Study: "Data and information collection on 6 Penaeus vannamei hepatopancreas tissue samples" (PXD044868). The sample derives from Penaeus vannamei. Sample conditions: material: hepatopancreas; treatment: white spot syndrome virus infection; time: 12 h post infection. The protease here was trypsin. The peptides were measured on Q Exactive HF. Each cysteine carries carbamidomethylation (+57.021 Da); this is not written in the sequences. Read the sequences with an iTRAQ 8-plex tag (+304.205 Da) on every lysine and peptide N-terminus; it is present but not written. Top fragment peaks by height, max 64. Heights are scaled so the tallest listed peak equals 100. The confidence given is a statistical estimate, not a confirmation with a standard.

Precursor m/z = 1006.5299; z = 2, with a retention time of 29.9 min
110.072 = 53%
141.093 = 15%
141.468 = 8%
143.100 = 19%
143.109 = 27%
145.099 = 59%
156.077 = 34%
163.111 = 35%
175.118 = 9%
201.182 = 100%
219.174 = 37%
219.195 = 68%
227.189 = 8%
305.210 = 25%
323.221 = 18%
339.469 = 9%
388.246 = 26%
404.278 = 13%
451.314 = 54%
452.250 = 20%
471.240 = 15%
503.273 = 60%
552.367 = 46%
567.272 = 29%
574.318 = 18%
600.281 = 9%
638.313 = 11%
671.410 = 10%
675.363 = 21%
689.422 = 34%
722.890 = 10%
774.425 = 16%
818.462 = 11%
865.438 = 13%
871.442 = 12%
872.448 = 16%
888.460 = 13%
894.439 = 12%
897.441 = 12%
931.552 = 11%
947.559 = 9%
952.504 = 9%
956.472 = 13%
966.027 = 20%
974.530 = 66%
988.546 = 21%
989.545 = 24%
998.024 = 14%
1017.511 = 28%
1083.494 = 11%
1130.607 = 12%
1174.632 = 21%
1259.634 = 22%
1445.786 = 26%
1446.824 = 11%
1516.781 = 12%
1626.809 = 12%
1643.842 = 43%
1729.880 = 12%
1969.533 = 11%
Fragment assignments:
ion	m/z
y1+ +K	451.314
y2+ +T	552.367
y3+ +H	689.422
y4+ +E	818.462
y5+ +L	931.552
y7+ +NE	1174.632
y10+ +ATV	1445.786
b1+ +M[+15.9949]	452.250
b2+ +D	567.272
b3+ +A	638.313
y3-H2O+	671.410
b2-CH4SO+	503.273
b4-CH4SO+	675.363
b5-CH4SO+	774.425
b7-CH4SO+	1017.511
b9-CH4SO+	1259.634
precursor-CH4SO++	974.530
precursor-NH3++	998.024
immonium H	110.072
whole tag	305.210
Hits:
1. M[+15.9949]DATVNELEHTK (99%)
Precursor error: -2.6 ppm | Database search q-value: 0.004 | Observed mass: 2011.045 Da